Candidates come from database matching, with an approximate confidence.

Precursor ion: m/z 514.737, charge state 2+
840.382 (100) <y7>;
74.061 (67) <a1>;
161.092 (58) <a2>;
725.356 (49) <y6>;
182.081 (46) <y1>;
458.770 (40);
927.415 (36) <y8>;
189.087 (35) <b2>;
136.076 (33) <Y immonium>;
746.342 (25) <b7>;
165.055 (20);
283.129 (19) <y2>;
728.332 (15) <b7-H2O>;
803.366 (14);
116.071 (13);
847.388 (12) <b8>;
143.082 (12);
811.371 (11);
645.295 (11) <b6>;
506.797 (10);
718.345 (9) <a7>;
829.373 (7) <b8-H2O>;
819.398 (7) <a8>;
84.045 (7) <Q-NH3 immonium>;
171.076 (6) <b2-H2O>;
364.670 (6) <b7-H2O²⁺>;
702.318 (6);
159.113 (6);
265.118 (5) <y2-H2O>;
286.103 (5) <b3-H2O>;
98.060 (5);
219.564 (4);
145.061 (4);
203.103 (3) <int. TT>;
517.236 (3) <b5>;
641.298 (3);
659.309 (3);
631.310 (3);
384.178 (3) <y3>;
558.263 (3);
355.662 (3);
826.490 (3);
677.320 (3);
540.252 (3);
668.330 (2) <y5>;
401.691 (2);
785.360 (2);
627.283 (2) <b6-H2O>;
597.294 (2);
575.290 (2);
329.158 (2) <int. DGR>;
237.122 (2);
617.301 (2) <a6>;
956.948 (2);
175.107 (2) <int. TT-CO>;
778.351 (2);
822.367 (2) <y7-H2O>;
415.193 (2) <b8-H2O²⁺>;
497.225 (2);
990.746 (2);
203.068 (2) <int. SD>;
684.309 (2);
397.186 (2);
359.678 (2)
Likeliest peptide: TSDGRQTTY
Assignment confidence: very strong, 99%
PTMs: none; Explained intensity: 75%; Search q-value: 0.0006; Precursor neutral mass: 1027.459 Da; Residues the ladder does not order: none

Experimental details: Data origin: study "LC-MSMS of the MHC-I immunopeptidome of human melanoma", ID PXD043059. The biological source of the sample is Homo sapiens. Recorded for this sample: extract: MHC class I immunoprecipitated peptides. A protease was not used on the sample before the peptides were measured. Analysis was carried out on orbitrap.